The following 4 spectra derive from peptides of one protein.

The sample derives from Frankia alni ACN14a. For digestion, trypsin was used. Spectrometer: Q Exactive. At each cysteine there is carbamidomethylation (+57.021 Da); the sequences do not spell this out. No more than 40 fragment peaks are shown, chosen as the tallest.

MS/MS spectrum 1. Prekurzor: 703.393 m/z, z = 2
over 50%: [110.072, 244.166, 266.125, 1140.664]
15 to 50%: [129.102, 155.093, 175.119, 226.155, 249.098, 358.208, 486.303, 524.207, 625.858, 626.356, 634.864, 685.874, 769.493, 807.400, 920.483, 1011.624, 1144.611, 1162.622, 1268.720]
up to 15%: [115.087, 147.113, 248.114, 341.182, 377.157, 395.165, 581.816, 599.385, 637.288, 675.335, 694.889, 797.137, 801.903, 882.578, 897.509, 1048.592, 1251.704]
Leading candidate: HQEELGLIKNPK [very high, 99%]
Explained peaks:
| m/z | ion |
|---|---|
| 110.072 | Imm-H |
| 129.102 | y1-H2O |
| 147.113 | y1 |
| 226.155 | y2-H2O |
| 244.166 | y2 |
| 248.114 | b2-H2O |
| 249.098 | b2-NH3 |
| 266.125 | b2 |
| 341.182 | y3-NH3 |
| 358.208 | y3 |
| 377.157 | b3-H2O |
| 395.165 | b3 |
| 486.303 | y4 |
| 524.207 | b4 |
| 581.816 | b10++ |
| 599.385 | y5 |
| 625.858 | y11-H2O++ |
| 626.356 | y11-NH3++ |
| 634.864 | y11++ |
| 769.493 | y7 |
| 807.400 | b7 |
| 882.578 | y8 |
| 920.483 | b8 |
| 1011.624 | y9 |
| 1140.664 | y10 |
| 1144.611 | b10-H2O |
| 1162.622 | b10 |
| 1251.704 | y11-NH3 |
| 1268.720 | y11 |

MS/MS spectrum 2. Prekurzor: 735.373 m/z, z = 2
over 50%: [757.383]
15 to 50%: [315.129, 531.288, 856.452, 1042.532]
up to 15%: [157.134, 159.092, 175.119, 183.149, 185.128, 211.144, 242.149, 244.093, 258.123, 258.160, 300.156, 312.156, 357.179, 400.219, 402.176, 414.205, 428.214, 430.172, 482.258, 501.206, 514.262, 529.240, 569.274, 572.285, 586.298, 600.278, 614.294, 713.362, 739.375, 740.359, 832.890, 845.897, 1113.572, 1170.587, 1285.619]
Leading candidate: AIDGAWVPEPTASR [very high, 99%]
Explained peaks:
| m/z | ion |
|---|---|
| 157.134 | a2 |
| 159.092 | Imm-W |
| 175.119 | y1 |
| 185.128 | b2 |
| 244.093 | internal DGA |
| 258.123 | internal AW |
| 300.156 | b3 |
| 357.179 | b4 |
| 400.219 | a5 |
| 428.214 | b5 |
| 430.172 | internal DGAW |
| 514.262 | y5-NH3 |
| 531.288 | y5 |
| 586.298 | a6 |
| 614.294 | b6 |
| 713.362 | b7 |
| 739.375 | y7-H2O |
| 740.359 | y7-NH3 |
| 757.383 | y7 |
| 856.452 | y8 |
| 1042.532 | y9 |
| 1113.572 | y10 |
| 1170.587 | y11 |
| 1285.619 | y12 |

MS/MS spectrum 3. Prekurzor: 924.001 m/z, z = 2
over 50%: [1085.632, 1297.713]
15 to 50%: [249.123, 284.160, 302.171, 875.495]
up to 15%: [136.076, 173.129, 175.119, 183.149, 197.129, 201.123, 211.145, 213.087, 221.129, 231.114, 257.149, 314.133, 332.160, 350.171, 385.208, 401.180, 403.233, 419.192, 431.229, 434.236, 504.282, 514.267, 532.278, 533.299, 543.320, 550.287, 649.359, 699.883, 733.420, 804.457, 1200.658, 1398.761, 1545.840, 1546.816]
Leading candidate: SLTFTPDPIAASLVTSAR [very high, 99%]
Explained peaks:
| m/z | ion |
|---|---|
| 173.129 | a2 |
| 175.119 | y1 |
| 183.149 | internal PI-CO |
| 201.123 | b2 |
| 211.145 | internal PI |
| 213.087 | internal PD |
| 221.129 | internal TF-CO |
| 231.114 | internal TF-H2O |
| 249.123 | internal TF |
| 284.160 | b3-H2O |
| 302.171 | b3 |
| 314.133 | internal TPD |
| 332.160 | internal TFT-H2O |
| 350.171 | internal TFT |
| 431.229 | b4-H2O |
| 434.236 | y4 |
| 532.278 | b5-H2O |
| 533.299 | y5 |
| 543.320 | y11++ |
| 550.287 | b5 |
| 649.359 | y13++ |
| 699.883 | y14++ |
| 733.420 | y7 |
| 804.457 | y8 |
| 875.495 | y9 |
| 1085.632 | y11 |
| 1200.658 | y12 |
| 1297.713 | y13 |
| 1398.761 | y14 |
| 1545.840 | y15 |

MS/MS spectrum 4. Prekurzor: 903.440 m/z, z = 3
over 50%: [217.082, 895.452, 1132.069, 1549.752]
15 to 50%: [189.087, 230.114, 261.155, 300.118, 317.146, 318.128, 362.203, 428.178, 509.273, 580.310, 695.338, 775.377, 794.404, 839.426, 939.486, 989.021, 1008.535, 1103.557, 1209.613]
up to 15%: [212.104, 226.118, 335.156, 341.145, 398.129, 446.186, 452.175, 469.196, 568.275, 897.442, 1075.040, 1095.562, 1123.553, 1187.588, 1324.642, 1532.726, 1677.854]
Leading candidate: TDTQGGGDVSIKPQDNSITVDAFTNK [very high, 99%]
Explained peaks:
| m/z | ion |
|---|---|
| 189.087 | a2 |
| 212.104 | internal TQ-H2O |
| 217.082 | b2 |
| 226.118 | internal PQ |
| 230.114 | internal TQ |
| 261.155 | y2 |
| 300.118 | b3-H2O |
| 318.128 | b3 |
| 341.145 | internal PQD |
| 362.203 | y3 |
| 428.178 | b4-H2O |
| 446.186 | b4 |
| 509.273 | y4 |
| 580.310 | y5 |
| 695.338 | y6 |
| 775.377 | y14++ |
| 794.404 | y7 |
| 839.426 | y15++ |
| 895.452 | y8 |
| 897.442 | precursor-H2O+++ |
| 939.486 | y17++ |
| 989.021 | y18++ |
| 1008.535 | y9 |
| 1075.040 | y20++ |
| 1095.562 | y10 |
| 1103.557 | y21++ |
| 1123.553 | y22-NH3++ |
| 1132.069 | y22++ |
| 1187.588 | y23-NH3++ |
| 1209.613 | y11 |
| 1324.642 | y12 |
| 1532.726 | y14-NH3 |
| 1549.752 | y14 |
| 1677.854 | y15 |

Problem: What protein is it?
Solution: Conserved membrane protein (FRAAL5770, Q0RDR4).

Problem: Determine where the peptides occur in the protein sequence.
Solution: TDTQGGGDVSIKPQDNSITVDAFTNK (133-158), AIDGAWVPEPTASR (159-172), SLTFTPDPIAASLVTSAR (262-279), HQEELGLIKNPK (280-291).

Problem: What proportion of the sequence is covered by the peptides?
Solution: The protein has 316 residues and they cover 70 of them (22%).